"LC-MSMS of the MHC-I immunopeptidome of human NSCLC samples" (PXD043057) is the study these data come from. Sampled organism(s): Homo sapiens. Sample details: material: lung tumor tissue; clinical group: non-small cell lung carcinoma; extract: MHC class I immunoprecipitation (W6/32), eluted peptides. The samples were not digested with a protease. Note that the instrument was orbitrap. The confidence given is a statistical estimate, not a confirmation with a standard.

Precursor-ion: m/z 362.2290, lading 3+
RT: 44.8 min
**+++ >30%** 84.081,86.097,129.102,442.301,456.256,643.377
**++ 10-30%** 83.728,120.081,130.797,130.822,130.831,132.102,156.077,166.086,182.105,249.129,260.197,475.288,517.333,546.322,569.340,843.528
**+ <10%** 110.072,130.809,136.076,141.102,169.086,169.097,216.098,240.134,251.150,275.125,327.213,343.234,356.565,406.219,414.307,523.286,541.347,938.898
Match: KITVPASQKL, 99%
Modifications: none
Chemical formula: C49H89N13O14
Monoisotopic mass: 1083.6652 Da
Precursor error: -0.0 ppm
Share of listed intensity explained: 44%
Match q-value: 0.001
Observed mass: 1083.665 Da
Annotated peaks: 84.081 = immonium K-NH3; 86.097 = immonium L/I; 132.102 = y1+; 260.197 = y2+; 343.234 = b3+; 414.307 = a4+; 442.301 = b4+; 475.288 = y4+; 546.322 = y5+; 643.377 = y6+
Likely interfering peptide: RVAELILHH, 3+, precursor 363.22. Ions: 156.077 = y1+; 327.213 = b3+; 406.219 = y3+; 456.256 = b4+; 569.340 = b5+